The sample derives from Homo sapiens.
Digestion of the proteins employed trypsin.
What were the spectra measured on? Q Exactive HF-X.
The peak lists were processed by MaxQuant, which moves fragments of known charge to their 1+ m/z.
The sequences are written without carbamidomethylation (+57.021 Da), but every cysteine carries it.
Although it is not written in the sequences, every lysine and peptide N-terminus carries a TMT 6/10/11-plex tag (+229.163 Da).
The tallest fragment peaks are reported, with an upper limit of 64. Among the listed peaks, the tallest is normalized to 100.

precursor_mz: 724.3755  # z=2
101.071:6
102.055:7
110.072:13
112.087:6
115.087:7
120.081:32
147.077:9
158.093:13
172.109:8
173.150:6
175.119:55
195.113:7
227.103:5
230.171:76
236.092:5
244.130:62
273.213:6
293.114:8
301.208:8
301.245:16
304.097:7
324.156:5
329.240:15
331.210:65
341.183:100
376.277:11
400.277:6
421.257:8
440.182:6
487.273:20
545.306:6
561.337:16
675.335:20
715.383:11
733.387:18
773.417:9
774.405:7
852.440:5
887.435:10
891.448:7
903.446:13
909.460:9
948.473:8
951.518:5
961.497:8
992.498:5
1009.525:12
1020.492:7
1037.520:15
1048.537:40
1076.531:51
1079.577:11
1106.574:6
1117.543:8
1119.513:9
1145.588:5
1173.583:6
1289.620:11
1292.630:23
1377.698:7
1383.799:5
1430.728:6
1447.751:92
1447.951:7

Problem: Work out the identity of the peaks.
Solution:
| m/z | ion |
|---|---|
| 175.12 | y1 +R |
| 331.21 | y3 +GV |
| 545.31 | y5 +VD |
| 773.42 | y7 +VE |
| 1119.51 | y10 +ACD |
| 329.24 | b1 +V |
| 400.28 | b2 +A |
| 675.34 | b4 +CD |
| 774.41 | b5 +V |
| 903.45 | b6 +E |
| 1117.54 | b8 +VD |
| 158.09 | y1-NH3 |
| 301.25 | a1 |
| 1447.75 | precursor |
| 102.06 | Imm-E |
| 112.09 | Imm-R-NH3 |
| 230.17 | intact tag |

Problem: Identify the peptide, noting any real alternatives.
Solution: VACDVEVDGVR (almost certain)

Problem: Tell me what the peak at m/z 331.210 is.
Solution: Ion: y3. m/z: 331.210. Corresponds to the last 3 residues (GVR), charge 1+.

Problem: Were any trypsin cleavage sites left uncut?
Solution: Missed cleavages: none.

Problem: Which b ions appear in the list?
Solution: b1, b2, b4, b5, b6 and b8.

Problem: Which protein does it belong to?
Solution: Intermembrane lipid transfer protein VPS13B (VPS13B, Q7Z7G8), residues 3935 to 3945.